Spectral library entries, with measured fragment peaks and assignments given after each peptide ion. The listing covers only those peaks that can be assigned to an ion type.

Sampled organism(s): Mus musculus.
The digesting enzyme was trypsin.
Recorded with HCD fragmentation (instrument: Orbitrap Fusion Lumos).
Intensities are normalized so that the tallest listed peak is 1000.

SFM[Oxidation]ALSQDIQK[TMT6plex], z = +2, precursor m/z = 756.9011
120.081|95 imm. F
185.128|36 int(AL)
191.085|269 int(M[Oxidation]A-CO)
201.123|51 int(LS)
207.113|360 a2
216.098|71 int(SQ)
219.080|438 int(M[Oxidation]A)
230.170|552 whole tag
235.108|180 b2
244.093|43 int(QD)
295.111|99 int(FM[Oxidation])
318.145|170 b3-CH4SO
331.125|175 int(SQD)
332.164|170 int(M[Oxidation]AL)
364.133|107 b3-H2O
366.148|76 int(FM[Oxidation]A)
376.276|854 y1
382.143|590 b3
389.182|71 b4-CH4SO
425.185|54 a4
435.170|72 b4-H2O
444.209|48 int(LSQD)
453.181|303 b4
474.271|66 y6^2
486.324|98 y2-H2O
487.308|190 y2-NH3
502.266|53 b5-CH4SO
504.335|849 y2
617.418|718 y3
732.445|555 y4
842.492|47 y5-H2O
843.480|160 y5-NH3
860.503|301 y5
861.506|322 y5 13C
929.523|60 y6-H2O
947.535|1000 y6
1060.619|193 y7
1131.656|155 y8
Posterior probability: 0.99

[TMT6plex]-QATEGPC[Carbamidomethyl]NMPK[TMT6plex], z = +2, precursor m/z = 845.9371
230.170|581 whole tag
330.234|159 a1
358.229|319 b1
372.133|41 int(PC[Carbamidomethyl]N)
376.276|130 y1
401.271|99 a2
429.266|206 b2
473.329|1000 y2
502.319|58 a3
512.304|26 b3-H2O
530.314|185 b3
586.359|29 y3-H2O
604.370|120 y3
631.362|98 a4
641.345|53 b4-H2O
659.356|352 b4
698.368|21 b5-H2O
716.378|253 b5
718.412|92 y4
813.428|20 b6
836.934|41 prec-H2O^2
837.424|93 prec-NH3^2
945.465|60 a7
973.461|87 b7
975.496|136 y6
1032.517|246 y7
1059.511|80 a8
1069.494|24 b8-H2O
1070.476|23 b8-NH3
1087.504|401 b8
1143.542|31 y8-H2O
1161.560|59 y8
1190.551|105 a9
1201.519|20 b9-NH3
1218.546|229 b9
1262.607|83 y9
1333.641|107 y10
Posterior probability: 0.99

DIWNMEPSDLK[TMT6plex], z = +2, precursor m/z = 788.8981
159.092|1000 imm. W
201.123|259 a2
218.096|40 int(NM-CO)
229.118|76 b2
230.170|233 whole tag
246.091|95 int(NM)
261.091|30 int(ME)
273.135|56 int(WN-CO)
300.119|62 int(PSD)
300.171|26 int(IW)
301.130|441 int(WN)
375.134|55 int(NME)
376.276|472 y1
394.740|40 y5^2
415.198|123 b3
432.170|82 int(WNM)
489.360|852 y2
512.215|46 b4-NH3
529.241|148 b4
604.387|181 y3
643.255|25 b5-NH3
660.281|98 b5
673.408|26 y4-H2O
691.419|227 y4
770.461|118 y5-H2O
772.297|36 b6-NH3
899.504|236 y6-H2O
917.514|335 y6
1030.544|22 y7-H2O
1048.554|206 y7
1145.570|44 y8-NH3
1162.597|126 y8
Posterior probability: 0.99

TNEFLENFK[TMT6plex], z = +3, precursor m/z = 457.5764
120.081|584 imm. F
188.103|24 a2
198.087|35 b2-H2O
199.071|89 b2-NH3
215.139|26 int(LE-CO)
216.098|389 b2
226.082|76 int(NE-H2O)
230.170|308 whole tag
233.165|58 int(FL-CO)
243.134|25 int(LE)
244.093|106 int(NE)
249.123|65 int(EF-CO)
259.108|15 int(EF-H2O)
261.160|32 int(FL)
277.118|50 int(EF)
317.146|28 a3
327.130|59 b3-H2O
328.114|125 b3-NH3
345.141|408 b3
359.249|32 y1-NH3
373.151|35 int(NEF-H2O)
376.276|1000 y1
391.161|80 int(NEF)
464.214|38 a4
474.198|21 b4-H2O
475.182|46 b4-NH3
492.209|64 b4
523.344|334 y2
605.293|16 b5
620.361|257 y3-NH3
637.387|137 y3
748.419|21 y4-H2O
749.403|115 y4-NH3
766.430|32 y4
Posterior probability: 0.99

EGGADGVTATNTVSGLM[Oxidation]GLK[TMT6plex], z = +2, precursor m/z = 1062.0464
230.170|151 whole tag
240.134|45 int(GVT-H2O)
244.093|130 b3
258.145|62 int(GVT)
297.120|140 b4-H2O
301.115|138 int(GGAD)
376.276|512 y1
412.147|202 b5-H2O
430.157|51 b5
469.168|233 b6-H2O
487.179|45 b6
489.360|119 y2
546.382|521 y3
558.252|93 a7
568.237|96 b7-H2O
586.247|42 b7
629.419|430 y4-CH4SO
669.284|90 b8-H2O
693.417|146 y4
740.321|39 b9-H2O
742.503|132 y5-CH4SO
799.524|446 y6-CH4SO
806.501|46 y5
863.523|170 y6
886.556|1000 y7-CH4SO
950.554|414 y7
985.625|313 y8-CH4SO
1049.623|135 y8
1086.673|272 y9-CH4SO
1150.671|83 y9
1200.715|294 y10-CH4SO
1264.713|88 y10
1301.763|355 y11-CH4SO
1365.762|103 y11
1372.800|219 y12-CH4SO
1436.798|59 y12
1473.847|340 y13-CH4SO
1537.846|97 y13
Posterior probability: 0.99